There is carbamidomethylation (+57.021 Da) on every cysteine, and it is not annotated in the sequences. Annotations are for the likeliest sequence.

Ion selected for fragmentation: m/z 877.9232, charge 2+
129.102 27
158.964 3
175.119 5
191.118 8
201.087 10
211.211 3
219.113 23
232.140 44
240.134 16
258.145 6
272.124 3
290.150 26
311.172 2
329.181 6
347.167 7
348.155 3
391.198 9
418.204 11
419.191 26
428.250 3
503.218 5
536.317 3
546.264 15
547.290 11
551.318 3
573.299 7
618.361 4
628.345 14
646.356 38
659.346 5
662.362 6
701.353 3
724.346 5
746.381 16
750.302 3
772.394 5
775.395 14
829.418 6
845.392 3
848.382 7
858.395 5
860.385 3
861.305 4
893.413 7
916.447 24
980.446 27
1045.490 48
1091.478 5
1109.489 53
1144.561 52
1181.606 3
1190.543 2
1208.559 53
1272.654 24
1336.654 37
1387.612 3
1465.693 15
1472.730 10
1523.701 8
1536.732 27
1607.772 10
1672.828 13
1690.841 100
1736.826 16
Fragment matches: 175.119 -> y1 +R, 232.140 -> y2 +G, 347.167 -> y3 +D, 418.204 -> y4 +A, 546.264 -> y5 +Q, 659.346 -> y6 +I, 746.381 -> y7 +S, 893.413 -> y8 +M(ox), 980.446 -> y9 +S, 1109.489 -> y10 +E, 1208.559 -> y11 +V, 1336.654 -> y12 +K, 1465.693 -> y13 +E, 1536.732 -> y14 +A, 1607.772 -> y15 +A, 219.113 -> b2 +FA, 290.150 -> b3 +A, 419.191 -> b4 +E, 547.290 -> b5 +K, 646.356 -> b6 +V, 775.395 -> b7 +E, 1523.701 -> b14, 829.418 -> y8-CH4SO, 916.447 -> y9-CH4SO, 1045.490 -> y10-CH4SO, 1091.478 -> y10-H2O, 1144.561 -> y11-CH4SO, 1190.543 -> y11-H2O, 1272.654 -> y12-CH4SO, 724.346 -> y13-H2O^2, 1472.730 -> y14-CH4SO, 628.345 -> b6-H2O, 191.118 -> a2, 391.198 -> a4, 618.361 -> a6, 201.087 -> int. AE, 240.134 -> int. EK-H2O, 258.145 -> int. EK, 272.124 -> int. AAE, 311.172 -> int. AEK-H2O, 329.181 -> int. AEK, 428.250 -> int. AEKV
Peptide call: FAAEKVESM(ox)SIQADGR 99%
Modifications: oxidation on M9 | Matched intensity: 76% | Protein match: Uncharacterized protein (NCAV_1447, A0A2K5ASJ2) | Residues the ladder does not order: none

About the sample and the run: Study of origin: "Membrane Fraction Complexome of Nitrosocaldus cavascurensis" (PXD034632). Organism of origin: Candidatus Nitrosocaldus cavascurensis. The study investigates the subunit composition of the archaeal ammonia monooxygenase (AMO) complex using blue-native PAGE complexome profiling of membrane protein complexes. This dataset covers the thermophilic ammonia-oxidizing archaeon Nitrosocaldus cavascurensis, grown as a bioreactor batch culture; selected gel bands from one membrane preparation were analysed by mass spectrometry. Sample details: material: cell membrane fraction; medium: freshwater medium with 1 mM ammonium chloride and 1 mM pyruvate; setting: bioreactor batch culture at 68 °C, pH 7.0; extract: n-dodecyl-beta-D-maltoside solubilized membrane proteins, blue-native PAGE gel bands. The protein sample was treated with trypsin for digestion. MS instrument: Q Exactive HF. Where isotope peaks gave a fragment's charge, it was converted to its singly charged m/z.